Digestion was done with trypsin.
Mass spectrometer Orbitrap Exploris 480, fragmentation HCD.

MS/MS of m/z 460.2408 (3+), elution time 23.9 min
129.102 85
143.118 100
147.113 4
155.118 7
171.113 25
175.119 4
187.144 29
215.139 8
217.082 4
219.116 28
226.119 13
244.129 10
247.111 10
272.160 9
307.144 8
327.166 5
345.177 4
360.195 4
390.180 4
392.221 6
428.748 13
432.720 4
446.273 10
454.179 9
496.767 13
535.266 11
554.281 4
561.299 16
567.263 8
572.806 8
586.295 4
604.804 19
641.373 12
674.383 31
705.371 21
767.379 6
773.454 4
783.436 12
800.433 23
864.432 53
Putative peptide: AVTDKPSLLM[Oxidation]C[Carbamidomethyl]K, 99%
Modified residues: oxidation on M10 and carbamidomethylation on C11
Ions assigned: 129.102: y1-H2O; 143.118: a2; 147.113: y1; 171.113: b2; 217.082: int TD; 244.129: int DK; 272.160: b3; 307.144: y2; 327.166: int TDK-H2O; 345.177: int TDK; 390.180: y3-CH4SO; 432.720: y7²⁺; 454.179: y3; 496.767: y8²⁺; 554.281: y9²⁺; 567.263: y4; 572.806: y10-CH4SO²⁺; 604.804: y10²⁺; 767.379: y6; 800.433: y7-CH4SO; 864.432: y7